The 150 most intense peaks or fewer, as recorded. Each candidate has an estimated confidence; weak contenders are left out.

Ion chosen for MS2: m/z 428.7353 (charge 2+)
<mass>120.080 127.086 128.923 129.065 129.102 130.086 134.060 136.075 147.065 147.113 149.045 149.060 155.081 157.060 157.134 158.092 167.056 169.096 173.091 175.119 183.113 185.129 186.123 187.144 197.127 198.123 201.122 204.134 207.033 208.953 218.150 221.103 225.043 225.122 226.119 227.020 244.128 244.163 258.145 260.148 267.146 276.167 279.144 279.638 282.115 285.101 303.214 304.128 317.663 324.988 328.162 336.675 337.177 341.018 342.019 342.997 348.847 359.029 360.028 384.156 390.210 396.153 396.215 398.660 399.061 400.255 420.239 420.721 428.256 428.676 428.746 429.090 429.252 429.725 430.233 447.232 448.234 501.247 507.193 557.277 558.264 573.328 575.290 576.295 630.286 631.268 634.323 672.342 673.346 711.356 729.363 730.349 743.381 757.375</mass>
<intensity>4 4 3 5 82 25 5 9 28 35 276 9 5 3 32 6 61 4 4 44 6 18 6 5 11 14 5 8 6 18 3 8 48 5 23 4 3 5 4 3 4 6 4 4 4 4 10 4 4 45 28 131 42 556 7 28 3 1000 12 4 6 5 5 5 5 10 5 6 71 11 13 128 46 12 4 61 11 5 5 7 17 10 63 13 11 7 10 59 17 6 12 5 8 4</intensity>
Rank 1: LAPQGSQR - 99%
Formula: C35H61N13O12; Calculated monoisotopic mass: 855.4563 Da; Precursor error: -0.3 ppm; Matched intensity: 17%; Bonds covered: 6 of 7
Explained peaks: 157.134 = a2, 158.092 = y1-NH3, 175.119 = y1, 185.129 = b2, 279.144 = y5-H2O++, 279.638 = y5-NH3++, 328.162 = y6-NH3++, 336.675 = y6++, 337.177 = y6++ M+1, 390.210 = y3, 447.232 = y4, 448.234 = y4 M+1, 557.277 = y5-H2O, 558.264 = y5-NH3, 575.290 = y5, 576.295 = y5 M+1, 672.342 = y6, 673.346 = y6 M+1, 743.381 = y7

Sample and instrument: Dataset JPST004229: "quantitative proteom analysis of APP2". Sample organism: Arabidopsis thaliana. Digest: trypsin. The instrument was Orbitrap Exploris 480, and the fragmentation method was HCD.